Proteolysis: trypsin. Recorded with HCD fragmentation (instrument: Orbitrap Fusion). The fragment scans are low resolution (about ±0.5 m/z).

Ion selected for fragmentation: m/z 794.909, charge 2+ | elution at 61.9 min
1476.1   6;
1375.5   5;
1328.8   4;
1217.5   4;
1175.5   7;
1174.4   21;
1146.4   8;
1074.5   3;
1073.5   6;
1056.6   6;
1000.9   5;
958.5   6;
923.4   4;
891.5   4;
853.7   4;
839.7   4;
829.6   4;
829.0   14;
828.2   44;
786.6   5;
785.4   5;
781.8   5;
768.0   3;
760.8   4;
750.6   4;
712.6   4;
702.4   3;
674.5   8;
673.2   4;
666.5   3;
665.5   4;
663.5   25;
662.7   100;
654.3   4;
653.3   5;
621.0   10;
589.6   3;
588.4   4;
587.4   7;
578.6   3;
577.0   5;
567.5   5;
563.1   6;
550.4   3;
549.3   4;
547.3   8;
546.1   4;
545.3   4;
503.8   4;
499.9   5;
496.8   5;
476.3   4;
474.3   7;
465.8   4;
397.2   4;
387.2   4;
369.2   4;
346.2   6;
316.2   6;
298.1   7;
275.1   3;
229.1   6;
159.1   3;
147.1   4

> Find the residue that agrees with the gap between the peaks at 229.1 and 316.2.
The separation is 87.1, consistent with serine (S) at residue mass 87.0.

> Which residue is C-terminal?
Lysine (K)

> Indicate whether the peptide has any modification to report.
No, none.

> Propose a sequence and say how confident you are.
1. IDSVTDEEILQAQK: 99%

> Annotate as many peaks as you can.
1174.4 (y10); 474.3 (y4); 1175.5 (y10 M+1); 587.4 (y5); 298.1 (b3-H2O); 316.2 (b3); 1073.5 (y9); 1056.6 (y9-NH3); 346.2 (y3); 229.1 (b2); 958.5 (y8); 147.1 (y1); 397.2 (b4-H2O); 387.2 (a4); 829.6 (y7); 275.1 (y2); 1074.5 (y9 M+1)

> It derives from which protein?
Threonine synthase (thrC, D6GPY9), residues 262 to 275.

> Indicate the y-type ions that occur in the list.
y1, y2, y3, y4, y5, y7, y8, y9 and y10.